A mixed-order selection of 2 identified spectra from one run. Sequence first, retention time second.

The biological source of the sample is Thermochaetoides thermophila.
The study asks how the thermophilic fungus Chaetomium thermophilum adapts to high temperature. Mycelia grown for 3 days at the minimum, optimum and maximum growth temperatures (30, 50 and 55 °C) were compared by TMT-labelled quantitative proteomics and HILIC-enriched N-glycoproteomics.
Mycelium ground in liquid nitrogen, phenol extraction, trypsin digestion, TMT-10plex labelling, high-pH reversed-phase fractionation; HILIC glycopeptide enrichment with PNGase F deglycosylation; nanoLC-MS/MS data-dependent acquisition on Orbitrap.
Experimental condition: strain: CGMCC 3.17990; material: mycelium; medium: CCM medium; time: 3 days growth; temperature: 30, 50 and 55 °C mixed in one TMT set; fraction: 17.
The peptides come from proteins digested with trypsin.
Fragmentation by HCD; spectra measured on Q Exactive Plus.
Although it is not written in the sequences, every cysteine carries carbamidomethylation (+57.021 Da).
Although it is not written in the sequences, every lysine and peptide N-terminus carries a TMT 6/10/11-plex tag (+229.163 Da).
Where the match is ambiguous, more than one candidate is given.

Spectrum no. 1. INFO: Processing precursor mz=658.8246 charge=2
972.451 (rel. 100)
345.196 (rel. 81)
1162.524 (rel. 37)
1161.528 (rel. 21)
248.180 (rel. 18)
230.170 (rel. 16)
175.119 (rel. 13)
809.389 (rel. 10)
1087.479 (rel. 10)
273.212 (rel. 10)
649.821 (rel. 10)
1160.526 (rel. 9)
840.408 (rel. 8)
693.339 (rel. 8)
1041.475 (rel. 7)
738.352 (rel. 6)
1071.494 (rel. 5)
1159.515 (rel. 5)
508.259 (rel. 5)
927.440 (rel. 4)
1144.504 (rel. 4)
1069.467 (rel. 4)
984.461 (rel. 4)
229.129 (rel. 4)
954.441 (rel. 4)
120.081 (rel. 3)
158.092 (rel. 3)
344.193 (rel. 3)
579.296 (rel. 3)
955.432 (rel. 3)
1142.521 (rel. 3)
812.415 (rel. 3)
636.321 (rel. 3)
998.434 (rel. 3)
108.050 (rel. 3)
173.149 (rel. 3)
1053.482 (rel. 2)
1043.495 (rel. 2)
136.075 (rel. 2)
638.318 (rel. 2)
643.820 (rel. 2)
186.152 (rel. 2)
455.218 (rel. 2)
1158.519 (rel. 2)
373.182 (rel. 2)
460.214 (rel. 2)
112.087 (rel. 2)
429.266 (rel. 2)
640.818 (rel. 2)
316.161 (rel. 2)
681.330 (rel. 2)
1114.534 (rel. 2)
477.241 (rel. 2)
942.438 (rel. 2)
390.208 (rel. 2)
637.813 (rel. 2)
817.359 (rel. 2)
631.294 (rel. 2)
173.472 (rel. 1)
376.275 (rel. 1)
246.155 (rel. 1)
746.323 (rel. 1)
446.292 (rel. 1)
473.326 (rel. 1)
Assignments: 972.451 y10, 345.196 b1, 230.170 tag ion, 175.119 y1, 809.389 y9, 649.821 prec-H2O^2, 840.408 b6, 693.339 b5, 738.352 y8, 1071.494 b9, 508.259 b2, 927.440 b7, 984.461 b8, 229.129 y2-NH3, 954.441 y10-H2O, 120.081 immonium F, 158.092 y1-NH3, 579.296 b3, 955.432 y10-NH3, 1142.521 b10, 812.415 a6, 636.321 b4, 1053.482 b9-H2O, 1043.495 a9, 136.075 immonium Y, 373.182 y4-NH3, 460.214 y5-NH3, 112.087 immonium R-NH3, 316.161 y3-NH3, 681.330 y7, 1114.534 a10, 477.241 y5, 390.208 y4, 246.155 y2
Call: N(+0.98)YAGGFSGSAR
Estimated confidence: 0.99
Eluted at 14.4 min

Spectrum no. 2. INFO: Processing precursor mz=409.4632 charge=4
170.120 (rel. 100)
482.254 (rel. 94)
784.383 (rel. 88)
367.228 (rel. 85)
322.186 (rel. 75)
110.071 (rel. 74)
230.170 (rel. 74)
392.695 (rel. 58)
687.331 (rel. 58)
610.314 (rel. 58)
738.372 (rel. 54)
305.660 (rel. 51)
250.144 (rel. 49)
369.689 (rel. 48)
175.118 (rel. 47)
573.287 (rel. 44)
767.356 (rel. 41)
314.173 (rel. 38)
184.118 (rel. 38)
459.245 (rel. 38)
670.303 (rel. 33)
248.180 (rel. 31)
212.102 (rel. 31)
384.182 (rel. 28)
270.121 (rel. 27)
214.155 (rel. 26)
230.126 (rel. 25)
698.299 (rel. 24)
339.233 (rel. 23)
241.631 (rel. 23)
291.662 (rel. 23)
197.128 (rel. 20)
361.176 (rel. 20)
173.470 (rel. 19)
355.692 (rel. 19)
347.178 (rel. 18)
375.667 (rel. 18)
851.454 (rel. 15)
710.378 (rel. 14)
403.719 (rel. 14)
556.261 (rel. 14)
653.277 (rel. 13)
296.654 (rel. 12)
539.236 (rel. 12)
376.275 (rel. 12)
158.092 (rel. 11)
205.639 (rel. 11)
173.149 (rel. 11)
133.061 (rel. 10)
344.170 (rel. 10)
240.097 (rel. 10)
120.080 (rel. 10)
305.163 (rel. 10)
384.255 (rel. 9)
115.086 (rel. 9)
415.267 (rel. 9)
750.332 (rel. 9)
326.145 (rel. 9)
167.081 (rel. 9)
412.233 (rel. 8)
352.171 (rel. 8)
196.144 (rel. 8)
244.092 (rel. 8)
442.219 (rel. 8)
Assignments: 482.254 b2, 784.383 y6, 367.228 b1, 322.186 y2, 110.071 immonium H, 230.170 tag ion, 392.695 y6^2, 687.331 y5, 610.314 b3, 738.372 b4, 305.660 b3^2, 369.689 b4^2, 175.118 y1, 573.287 y4, 767.356 y6-NH3, 184.118 b1^2, 459.245 y3, 670.303 y5-NH3, 212.102 internal PN, 384.182 y6-NH3^2, 230.126 y3^2, 339.233 a1, 241.631 b2^2, 361.176 b4-NH3^2, 851.454 b5, 710.378 a4, 556.261 y4-NH3, 296.654 b3-H2O^2, 158.092 y1-NH3, 344.170 y5^2, 120.080 immonium F, 305.163 y2-NH3, 326.145 internal PNN, 244.092 internal N(+0.98)Q, 442.219 y3-NH3
Call: HN(+0.98)QQIPNNHFR
Estimated confidence: 0.99
Eluted at 8.0 min